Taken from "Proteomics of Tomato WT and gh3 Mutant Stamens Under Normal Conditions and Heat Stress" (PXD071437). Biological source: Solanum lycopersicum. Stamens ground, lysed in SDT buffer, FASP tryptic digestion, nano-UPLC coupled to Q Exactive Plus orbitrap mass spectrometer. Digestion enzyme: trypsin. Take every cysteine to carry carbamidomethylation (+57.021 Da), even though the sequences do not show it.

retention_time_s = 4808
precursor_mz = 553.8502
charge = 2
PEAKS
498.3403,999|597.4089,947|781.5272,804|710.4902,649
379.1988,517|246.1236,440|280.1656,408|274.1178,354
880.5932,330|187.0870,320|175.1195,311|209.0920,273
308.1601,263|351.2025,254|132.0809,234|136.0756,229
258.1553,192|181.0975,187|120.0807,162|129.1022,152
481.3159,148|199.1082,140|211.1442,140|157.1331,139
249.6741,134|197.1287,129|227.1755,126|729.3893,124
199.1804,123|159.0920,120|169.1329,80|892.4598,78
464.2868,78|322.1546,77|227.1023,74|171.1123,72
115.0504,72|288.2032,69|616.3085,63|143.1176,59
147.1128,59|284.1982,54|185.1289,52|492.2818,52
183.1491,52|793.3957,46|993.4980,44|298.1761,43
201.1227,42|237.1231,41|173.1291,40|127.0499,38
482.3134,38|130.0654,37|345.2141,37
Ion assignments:
175.1195 y1+ +R
288.2032 y2+ +L
498.3403 y4+ +PI
597.4089 y5+ +V
710.4902 y6+ +I
781.5272 y7+ +A
880.5932 y8+ +V
227.1023 b2+ +EP
481.3159 y4-NH3+
209.0920 b2-H2O+
308.1601 b3-H2O+
379.1988 b4-H2O+
492.2818 b5-H2O+
199.1082 a2+
298.1761 a3+
143.1176 internal VA-CO
157.1331 internal AI-CO
169.1329 internal PV-CO
171.1123 internal VA
183.1491 internal PI-CO
185.1289 internal AI
197.1287 internal PV
199.1804 internal IL-CO
211.1442 internal PI
227.1755 internal IL
284.1982 internal VAI
Peptide: EPVAIVPILR (confidence 0.99)
Modified residues: none
Molecular formula: C52H91N13O13
Calculated monoisotopic mass: 1105.6859 Da
Share of listed intensity explained: 62%
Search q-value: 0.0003
Protein: uracil phosphoribosyltransferase (LOC101256028, A0A3Q7IUF1)
Protein positions: 145-154
Taxon: Solanum lycopersicum
Neutral mass: 1105.686 Da
Order not fixed by the main ion series: E1-P2, P7-I8